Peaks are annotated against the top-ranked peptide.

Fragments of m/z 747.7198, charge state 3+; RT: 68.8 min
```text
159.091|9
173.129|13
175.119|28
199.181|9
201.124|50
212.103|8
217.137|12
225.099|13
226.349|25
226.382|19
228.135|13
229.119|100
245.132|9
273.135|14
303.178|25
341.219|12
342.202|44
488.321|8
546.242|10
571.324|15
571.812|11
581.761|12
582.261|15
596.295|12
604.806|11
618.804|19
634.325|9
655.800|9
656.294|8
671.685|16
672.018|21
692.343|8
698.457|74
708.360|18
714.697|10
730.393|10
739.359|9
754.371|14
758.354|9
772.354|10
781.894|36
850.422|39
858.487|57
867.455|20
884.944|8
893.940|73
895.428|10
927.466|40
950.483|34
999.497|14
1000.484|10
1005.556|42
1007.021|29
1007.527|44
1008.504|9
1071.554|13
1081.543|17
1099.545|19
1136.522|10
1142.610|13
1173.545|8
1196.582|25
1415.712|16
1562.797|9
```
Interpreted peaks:
mz,ion
175.119,y1 +R
488.321,y4 +SLI
698.457,y6 +PL
858.487,y7 +C(+57.02)
1005.556,y8 +F
1142.610,y9 +H
571.812,y9^2
1415.712,y12 +GSE
708.360,y12^2
781.894,y13^2 +F
850.422,y14^2 +H
893.940,y15^2 +S
950.483,y16^2 +L
1007.021,y17^2 +L
671.685,y17^3
1071.554,y18^2 +E
714.697,y18^3
229.119,b2 +VE
342.202,b3 +L
1099.545,b10
618.804,b11^2 +H
692.343,b12^2 +F
772.354,b13^2 +C(+57.02)
341.219,y6-NH3^2
1081.543,b10-H2O
201.124,a2
225.099,int SH
672.018,y17^3 M+1
1007.527,y17^2 M+1
First choice: VELLSHFGSEHFC(+57.02)PLSLIR, 99%
PTMs: carbamidomethylation on C13
Precursor mass error: -1.6 ppm
Explained intensity: 65%
Bonds covered: 13 of 18
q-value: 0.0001
Protein: SUN domain-containing ossification factor (SUCO, Q9UBS9)
Residues: 429-447
Order taken from the database: G8-E10, P14-L15, S16-I18

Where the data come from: Species sampled: Homo sapiens. The sample: strain: MCF7; material: cells; extract: pan-14-3-3 immunoprecipitation. Proteins were proteolysed with trypsin. The measurements used Orbitrap Exploris 480 as the mass spectrometer and HCD for fragmentation.